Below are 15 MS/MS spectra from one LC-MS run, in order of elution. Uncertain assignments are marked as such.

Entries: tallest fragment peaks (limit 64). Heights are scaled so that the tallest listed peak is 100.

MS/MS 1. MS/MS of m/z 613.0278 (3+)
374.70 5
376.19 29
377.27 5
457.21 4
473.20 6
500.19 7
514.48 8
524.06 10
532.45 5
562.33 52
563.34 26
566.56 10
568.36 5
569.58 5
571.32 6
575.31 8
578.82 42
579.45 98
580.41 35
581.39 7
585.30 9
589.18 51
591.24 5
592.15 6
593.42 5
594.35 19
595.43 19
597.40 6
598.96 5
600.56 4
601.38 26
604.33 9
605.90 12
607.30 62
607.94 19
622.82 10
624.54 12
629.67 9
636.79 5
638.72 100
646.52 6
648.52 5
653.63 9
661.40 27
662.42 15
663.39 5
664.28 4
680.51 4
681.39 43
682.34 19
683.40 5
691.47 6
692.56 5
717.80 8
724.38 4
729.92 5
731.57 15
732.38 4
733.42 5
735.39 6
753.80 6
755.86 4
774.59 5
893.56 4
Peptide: [+229.1629]-GVAHSPPSTLVWK[+229.1629]
Confidence: secure, 99%
Runners-up: nothing close
Error: -2.6 ppm
Matched peaks:
y1	376.19
y1 13C	377.27
b3	457.21
y2	562.33
y2 13C	563.34
y8++	578.82
b10++	589.18
b4	594.35
prec-H2O+++	607.30
y9++	622.82
b11++	638.72
y3	661.40
b5	681.39
b5 13C	682.34
b12++	731.57
y4	774.59

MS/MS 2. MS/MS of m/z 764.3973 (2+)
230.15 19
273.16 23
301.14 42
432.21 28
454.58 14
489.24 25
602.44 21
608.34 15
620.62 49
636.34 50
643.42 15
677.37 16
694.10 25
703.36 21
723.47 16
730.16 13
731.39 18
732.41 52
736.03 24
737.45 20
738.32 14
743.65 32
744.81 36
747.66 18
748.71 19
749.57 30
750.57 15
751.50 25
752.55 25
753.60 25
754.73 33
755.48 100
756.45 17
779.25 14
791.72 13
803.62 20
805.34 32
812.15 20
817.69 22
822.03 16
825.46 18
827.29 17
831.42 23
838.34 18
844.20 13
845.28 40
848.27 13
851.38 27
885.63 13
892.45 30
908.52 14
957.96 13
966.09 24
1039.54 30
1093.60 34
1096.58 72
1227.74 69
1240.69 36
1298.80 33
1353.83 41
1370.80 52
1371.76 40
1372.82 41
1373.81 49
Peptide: [+229.1629]-AMGFSQGGQFLR
Confidence: secure, 99%
Runners-up: nothing close
Error: -4.3 ppm
Matched peaks:
a1	273.16
b1	301.14
b2	432.21
b3	489.24
y5-H2O	602.44
a4	608.34
y5	620.62
b4	636.34
y6	677.37
b5	723.47
prec-H2O++	755.48
y7	805.34
b6	851.38
y8	892.45
b7	908.52
y9	1039.54
b9	1093.60
y10	1096.58
y11	1227.74
b10	1240.69
b11	1353.83

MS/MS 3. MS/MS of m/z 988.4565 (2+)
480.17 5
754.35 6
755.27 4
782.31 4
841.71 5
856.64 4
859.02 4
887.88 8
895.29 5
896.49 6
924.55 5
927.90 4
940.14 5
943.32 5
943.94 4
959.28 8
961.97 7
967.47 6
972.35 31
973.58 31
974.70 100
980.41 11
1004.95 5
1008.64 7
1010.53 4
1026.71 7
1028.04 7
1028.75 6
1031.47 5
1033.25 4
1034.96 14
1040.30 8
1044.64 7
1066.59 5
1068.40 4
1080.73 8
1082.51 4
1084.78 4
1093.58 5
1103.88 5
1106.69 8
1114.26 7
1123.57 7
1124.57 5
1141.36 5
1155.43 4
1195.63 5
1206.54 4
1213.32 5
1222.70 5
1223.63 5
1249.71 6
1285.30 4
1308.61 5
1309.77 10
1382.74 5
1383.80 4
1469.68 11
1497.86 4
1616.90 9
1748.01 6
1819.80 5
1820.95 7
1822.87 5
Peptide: [+229.1629]-MFC[+57.0215]NINNVC[+57.0215]NFASR
Confidence: probable, 90%
Runners-up: nothing close
Error: -4.1 ppm
Matched peaks:
b4	782.31
b5	895.29
y8	967.47
prec-NH3++	980.41
b7	1123.57
b7 13C	1124.57
b8	1222.70
y11	1308.61
b9	1382.74
b9 13C	1383.80

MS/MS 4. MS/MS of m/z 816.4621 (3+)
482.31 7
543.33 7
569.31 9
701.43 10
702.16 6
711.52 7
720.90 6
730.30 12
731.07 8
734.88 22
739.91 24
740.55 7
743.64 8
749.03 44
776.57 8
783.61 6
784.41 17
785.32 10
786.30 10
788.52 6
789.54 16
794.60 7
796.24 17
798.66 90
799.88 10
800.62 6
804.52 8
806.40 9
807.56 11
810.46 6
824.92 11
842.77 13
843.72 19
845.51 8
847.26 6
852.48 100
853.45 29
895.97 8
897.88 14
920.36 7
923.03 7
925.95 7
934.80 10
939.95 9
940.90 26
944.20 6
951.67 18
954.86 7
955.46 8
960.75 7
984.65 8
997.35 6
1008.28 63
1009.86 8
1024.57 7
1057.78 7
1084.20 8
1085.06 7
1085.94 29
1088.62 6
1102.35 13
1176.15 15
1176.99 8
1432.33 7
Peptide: [+229.1629]-SLIVTIQGSGSSHVPSVSPPIR
Confidence: secure, 99%
Runners-up: nothing close
Error: -4.2 ppm
Matched peaks:
y4	482.31
b3	543.33
y5 or y17+++	569.31
b13-H2O++	739.91
b5	743.64
b13++	749.03
b14-H2O++	789.54
b14++	798.66
b15++	847.26
y8	852.48
y8 13C	853.45
b17++	939.95
y19-H2O++	944.20
y9	951.67
b7	984.65
y20++	1009.86
y10	1088.62

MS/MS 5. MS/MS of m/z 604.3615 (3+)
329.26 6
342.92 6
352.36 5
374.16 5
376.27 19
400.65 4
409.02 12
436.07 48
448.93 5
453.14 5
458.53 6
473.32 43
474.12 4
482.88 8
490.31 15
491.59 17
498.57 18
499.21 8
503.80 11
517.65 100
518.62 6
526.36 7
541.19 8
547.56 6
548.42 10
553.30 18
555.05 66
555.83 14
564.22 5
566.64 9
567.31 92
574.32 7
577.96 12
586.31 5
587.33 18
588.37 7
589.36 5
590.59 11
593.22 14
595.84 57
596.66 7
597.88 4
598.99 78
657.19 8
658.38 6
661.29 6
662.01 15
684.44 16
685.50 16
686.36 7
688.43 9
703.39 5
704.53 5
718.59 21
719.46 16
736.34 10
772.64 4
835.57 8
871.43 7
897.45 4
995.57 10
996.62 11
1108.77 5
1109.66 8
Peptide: GLQHLYALVLVNNK[+229.1629]
Confidence: uncertain, 60%
Runners-up: nothing close
Matched peaks:
y4++	352.36
y1	376.27
y5++	409.02
b4	436.07
b8++	448.93
y2-NH3	473.32
y2	490.31
b9++	498.57
b10++	555.05
y3-H2O	586.31
y3-NH3	587.33
y3-NH3 13C	588.37
b11-H2O++ or b11-NH3++	595.84
b12++	661.29
a6	684.44
y4-H2O	685.50
y10++	688.43
y4	703.39
b13++	718.59
b9	995.57
b10	1108.77

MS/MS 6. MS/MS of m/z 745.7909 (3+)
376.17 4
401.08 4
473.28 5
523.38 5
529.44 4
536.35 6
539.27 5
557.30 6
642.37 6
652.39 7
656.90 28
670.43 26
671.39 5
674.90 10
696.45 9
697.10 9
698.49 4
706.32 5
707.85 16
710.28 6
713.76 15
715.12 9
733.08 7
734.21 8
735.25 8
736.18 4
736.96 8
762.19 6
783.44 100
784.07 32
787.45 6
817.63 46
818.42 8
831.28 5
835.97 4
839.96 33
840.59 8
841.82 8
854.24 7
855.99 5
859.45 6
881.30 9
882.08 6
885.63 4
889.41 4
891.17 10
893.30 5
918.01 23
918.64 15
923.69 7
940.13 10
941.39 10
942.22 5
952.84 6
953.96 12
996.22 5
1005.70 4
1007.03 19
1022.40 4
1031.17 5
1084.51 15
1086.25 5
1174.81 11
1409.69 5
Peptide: FPGVGVLPGVPTGAGVK[+229.1629]PK[+229.1629]
Confidence: secure, 99%
Runners-up: nothing close
Error: -2.1 ppm
Matched peaks:
y1	376.17
b4	401.08
y2	473.28
b6-H2O	539.27
b6	557.30
b7-H2O	652.39
y9++	656.90
b7	670.43
b7 13C	671.39
y18+++	697.10
y12++	783.44
y13++	839.96
y15++	918.01
b10	923.69
y17++	996.22

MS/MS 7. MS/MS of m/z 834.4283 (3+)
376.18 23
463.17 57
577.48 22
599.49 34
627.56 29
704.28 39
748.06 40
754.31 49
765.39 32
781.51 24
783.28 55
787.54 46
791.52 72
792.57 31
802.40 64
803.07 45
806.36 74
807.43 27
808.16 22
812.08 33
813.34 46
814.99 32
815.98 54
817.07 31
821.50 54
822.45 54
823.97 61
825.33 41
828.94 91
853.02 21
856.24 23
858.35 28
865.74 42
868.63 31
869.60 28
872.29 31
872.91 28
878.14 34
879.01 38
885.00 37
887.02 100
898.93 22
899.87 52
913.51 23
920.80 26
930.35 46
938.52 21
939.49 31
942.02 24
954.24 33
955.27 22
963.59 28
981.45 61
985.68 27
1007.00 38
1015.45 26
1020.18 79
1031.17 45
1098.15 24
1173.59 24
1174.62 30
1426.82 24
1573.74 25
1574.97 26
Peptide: unknown

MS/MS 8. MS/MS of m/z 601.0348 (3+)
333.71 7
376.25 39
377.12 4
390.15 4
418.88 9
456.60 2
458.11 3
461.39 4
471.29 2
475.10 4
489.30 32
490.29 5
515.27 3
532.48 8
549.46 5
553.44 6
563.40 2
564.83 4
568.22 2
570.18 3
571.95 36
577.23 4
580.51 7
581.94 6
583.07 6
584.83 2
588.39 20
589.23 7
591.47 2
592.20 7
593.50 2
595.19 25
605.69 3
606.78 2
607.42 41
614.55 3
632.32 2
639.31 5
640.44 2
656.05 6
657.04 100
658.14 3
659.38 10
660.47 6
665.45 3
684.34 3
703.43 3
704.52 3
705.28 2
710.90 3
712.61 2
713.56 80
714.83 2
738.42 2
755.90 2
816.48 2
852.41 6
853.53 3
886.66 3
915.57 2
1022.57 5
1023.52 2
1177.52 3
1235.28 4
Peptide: [+229.1629]-N[+0.9840]LEASAVIQGLVK[+229.1629]
Confidence: uncertain, 40%
Runners-up: [+229.1629]-N[+0.9840]LEASAVIQGVLK[+229.1629] (outside chance, 5%)
Matched peaks (first sequence):
y1	376.25
y1 13C	377.12
y9++	571.95
y3	588.39
y3 13C	589.23
prec-H2O+++	595.19
b10++	607.42
b12++	713.56
b6	816.48
y6	886.66
b7	915.57

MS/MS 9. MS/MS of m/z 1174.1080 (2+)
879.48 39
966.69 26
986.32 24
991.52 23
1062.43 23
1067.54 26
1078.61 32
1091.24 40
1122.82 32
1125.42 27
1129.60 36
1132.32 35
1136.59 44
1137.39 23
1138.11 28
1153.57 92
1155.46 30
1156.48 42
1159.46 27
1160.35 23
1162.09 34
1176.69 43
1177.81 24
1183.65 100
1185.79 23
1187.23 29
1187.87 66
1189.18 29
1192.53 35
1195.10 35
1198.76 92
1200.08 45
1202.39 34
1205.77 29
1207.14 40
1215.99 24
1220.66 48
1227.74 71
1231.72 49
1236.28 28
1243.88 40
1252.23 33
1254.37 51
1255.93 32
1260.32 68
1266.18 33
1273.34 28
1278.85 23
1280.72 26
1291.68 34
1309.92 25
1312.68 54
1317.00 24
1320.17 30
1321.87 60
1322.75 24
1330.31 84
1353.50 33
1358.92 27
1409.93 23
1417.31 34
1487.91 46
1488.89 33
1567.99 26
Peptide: no confident match

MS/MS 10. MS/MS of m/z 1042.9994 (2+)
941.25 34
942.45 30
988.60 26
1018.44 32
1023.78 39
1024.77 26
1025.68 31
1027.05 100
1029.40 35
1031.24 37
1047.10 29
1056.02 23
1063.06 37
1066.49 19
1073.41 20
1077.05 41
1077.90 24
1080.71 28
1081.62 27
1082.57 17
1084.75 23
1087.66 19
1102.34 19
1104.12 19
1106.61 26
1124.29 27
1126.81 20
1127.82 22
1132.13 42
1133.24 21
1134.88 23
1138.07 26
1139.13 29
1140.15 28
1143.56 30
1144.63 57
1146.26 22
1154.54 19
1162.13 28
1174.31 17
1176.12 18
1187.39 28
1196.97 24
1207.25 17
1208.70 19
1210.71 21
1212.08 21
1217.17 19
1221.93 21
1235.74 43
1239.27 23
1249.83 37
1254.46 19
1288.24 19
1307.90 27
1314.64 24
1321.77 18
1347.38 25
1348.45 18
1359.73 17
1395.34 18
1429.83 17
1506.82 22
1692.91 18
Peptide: no peptide assigned

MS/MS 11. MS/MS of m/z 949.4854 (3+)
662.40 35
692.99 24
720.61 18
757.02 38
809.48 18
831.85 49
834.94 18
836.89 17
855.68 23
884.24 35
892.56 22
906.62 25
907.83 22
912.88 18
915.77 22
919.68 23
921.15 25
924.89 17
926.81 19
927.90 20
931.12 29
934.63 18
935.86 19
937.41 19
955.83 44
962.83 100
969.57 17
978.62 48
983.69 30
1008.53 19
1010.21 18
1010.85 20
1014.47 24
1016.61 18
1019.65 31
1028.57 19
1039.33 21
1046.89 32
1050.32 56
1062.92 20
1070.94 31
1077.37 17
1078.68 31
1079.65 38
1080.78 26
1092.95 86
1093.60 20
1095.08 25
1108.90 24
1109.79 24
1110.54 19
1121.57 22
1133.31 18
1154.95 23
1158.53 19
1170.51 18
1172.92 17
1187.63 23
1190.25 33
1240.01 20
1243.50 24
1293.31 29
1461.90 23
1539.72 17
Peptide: no peptide assigned

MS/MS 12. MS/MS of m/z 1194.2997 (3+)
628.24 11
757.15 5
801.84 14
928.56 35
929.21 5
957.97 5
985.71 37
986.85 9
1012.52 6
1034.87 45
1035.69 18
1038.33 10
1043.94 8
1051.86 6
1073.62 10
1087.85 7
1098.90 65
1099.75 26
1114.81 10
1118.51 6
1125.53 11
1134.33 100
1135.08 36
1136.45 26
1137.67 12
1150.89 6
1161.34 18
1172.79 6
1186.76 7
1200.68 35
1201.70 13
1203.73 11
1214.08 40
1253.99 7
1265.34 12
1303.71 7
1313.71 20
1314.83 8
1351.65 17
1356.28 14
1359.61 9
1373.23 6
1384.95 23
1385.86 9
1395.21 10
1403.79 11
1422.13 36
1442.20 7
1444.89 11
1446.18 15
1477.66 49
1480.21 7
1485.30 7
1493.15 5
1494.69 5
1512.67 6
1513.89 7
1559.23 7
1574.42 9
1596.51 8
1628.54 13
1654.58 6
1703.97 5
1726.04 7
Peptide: [+229.1629]-C[+57.0215]TATNAAGTTQSHVLLLVQALPQISM[+15.9949]PQEVR at M+1
Confidence: uncertain, 50%
Runners-up: [+229.1629]-C[+57.0215]TATN[+0.9840]AAGTTQSHVLLLVQALPQISM[+15.9949]PQEVR (outside chance, 20%); [+229.1629]-C[+57.0215]TATNAAGTTQ[+0.9840]SHVLLLVQALPQISM[+15.9949]PQEVR (outside chance, 5%)
Matched peaks (first sequence):
y5	628.24
y21+++	801.84
b16++	928.56
b18++	1034.87
b19++	1098.90
b20-H2O++ or b20-NH3++	1125.53
b20++	1134.33
y10	1200.68
y11	1313.71
y11 13C	1314.83
b24++	1359.61
y12	1384.95
y12 13C	1385.86
y13-H2O	1494.69
b13-NH3	1513.89

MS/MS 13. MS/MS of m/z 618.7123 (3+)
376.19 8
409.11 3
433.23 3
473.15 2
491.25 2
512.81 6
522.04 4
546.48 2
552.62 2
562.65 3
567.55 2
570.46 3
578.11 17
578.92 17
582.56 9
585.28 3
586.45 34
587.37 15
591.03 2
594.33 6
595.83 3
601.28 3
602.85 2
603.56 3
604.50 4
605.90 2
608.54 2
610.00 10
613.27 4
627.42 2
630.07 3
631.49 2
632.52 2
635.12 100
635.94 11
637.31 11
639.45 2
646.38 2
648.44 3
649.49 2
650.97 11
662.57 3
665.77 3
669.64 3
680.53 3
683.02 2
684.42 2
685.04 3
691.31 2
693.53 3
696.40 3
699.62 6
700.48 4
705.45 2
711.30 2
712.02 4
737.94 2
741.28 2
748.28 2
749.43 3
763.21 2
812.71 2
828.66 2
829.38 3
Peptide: not identified

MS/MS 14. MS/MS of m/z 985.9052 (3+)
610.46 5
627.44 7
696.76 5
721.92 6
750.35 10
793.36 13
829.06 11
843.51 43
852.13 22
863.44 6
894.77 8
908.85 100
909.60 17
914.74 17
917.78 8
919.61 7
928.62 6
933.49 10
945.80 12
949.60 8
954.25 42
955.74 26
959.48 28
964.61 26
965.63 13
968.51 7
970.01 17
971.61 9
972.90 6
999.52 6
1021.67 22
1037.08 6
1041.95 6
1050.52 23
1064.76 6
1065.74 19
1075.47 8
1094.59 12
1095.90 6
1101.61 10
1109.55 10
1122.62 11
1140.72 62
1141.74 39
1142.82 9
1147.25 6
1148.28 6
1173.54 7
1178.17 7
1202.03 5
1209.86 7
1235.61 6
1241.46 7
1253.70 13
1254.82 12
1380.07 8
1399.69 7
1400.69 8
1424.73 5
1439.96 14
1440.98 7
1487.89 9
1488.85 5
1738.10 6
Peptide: [+229.1629]-SVVNLSVHGPPTVSVLPEGPVWVK[+229.1629]
Confidence: secure, 99%
Runners-up: nothing close
Error: -2.1 ppm
Matched peaks:
b10++	610.46
y9++	627.44
b15++	852.13
b16++	908.85
y6	914.74
y15++	917.78
b7	928.62
b18++	1021.67
b19++	1050.52
b8	1065.74
b9	1122.62
y8	1140.72
y8 13C	1141.74
b22++	1241.46
y9	1253.70
y9 13C	1254.82
y11	1439.96
y11 13C	1440.98

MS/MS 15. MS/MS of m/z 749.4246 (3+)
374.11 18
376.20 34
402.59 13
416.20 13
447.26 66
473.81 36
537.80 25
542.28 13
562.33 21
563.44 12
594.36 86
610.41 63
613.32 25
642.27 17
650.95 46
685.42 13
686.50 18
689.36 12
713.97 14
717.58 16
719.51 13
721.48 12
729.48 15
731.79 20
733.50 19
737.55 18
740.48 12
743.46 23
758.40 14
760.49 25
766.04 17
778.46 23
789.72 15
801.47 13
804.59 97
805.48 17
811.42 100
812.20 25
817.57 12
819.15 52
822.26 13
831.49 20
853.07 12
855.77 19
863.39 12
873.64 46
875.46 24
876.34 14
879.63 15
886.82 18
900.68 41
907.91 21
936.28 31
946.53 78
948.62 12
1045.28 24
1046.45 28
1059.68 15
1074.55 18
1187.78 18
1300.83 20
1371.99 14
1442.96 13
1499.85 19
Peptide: [+229.1629]-ALQAFADQLIAAGHYAK[+229.1629]
Confidence: secure, 99%
Runners-up: nothing close
Error: -4.7 ppm
Matched peaks:
y1	376.20
y2	447.26
y7++ or b7++	473.81
b8++	537.80
b3	542.28
b9++	594.36
y3	610.41
b4	613.32
y10++ or b10++	650.95
b11++	686.50
b5	760.49
y5	804.59
y5 13C	805.48
y13++	817.57
b14++	819.15
b6	831.49
y14++	853.07
y6	875.46
y6 13C	876.34
b15++	900.68
b16++	936.28
y7 or b7	946.53
y8	1059.68
b8	1074.55
b9	1187.78
y10 or b10	1300.83
b12	1442.96
b13	1499.85

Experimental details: Material from Homo sapiens was analysed. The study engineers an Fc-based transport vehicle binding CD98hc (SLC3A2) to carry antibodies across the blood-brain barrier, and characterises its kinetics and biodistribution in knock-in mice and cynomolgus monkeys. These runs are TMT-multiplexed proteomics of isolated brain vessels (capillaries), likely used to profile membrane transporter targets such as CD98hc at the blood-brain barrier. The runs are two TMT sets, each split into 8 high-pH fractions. The digestion used trypsin. Peptides were fragmented with CID and the spectra were recorded on Orbitrap Fusion. Expect fragment mass errors of up to 0.5 m/z.